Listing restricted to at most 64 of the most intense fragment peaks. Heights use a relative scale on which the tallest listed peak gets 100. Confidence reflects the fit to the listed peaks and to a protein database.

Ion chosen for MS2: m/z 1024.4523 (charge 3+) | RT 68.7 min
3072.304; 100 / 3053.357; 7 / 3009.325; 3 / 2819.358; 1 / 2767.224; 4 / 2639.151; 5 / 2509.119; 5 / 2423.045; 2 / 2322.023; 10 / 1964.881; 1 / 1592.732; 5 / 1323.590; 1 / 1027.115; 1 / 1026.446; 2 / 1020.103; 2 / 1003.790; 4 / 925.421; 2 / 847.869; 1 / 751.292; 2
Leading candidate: M(ox)SAQESTPIM(ox)NGVTGPDGEDYSPWADRK [toss-up, 60%]; alternatively anything else [toss-up, 40%]
Precursor neutral mass: 3070.335 Da
Peak identities: 751.292 [b7+], 925.421 [y17++], 1323.590 [y11+], 2509.119 [y23+]

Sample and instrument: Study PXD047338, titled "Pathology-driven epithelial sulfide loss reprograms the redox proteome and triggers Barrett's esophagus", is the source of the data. Sample source (organism): Homo sapiens. Proteins were subjected to digestion with trypsin. Instrument = timsTOF Pro 2.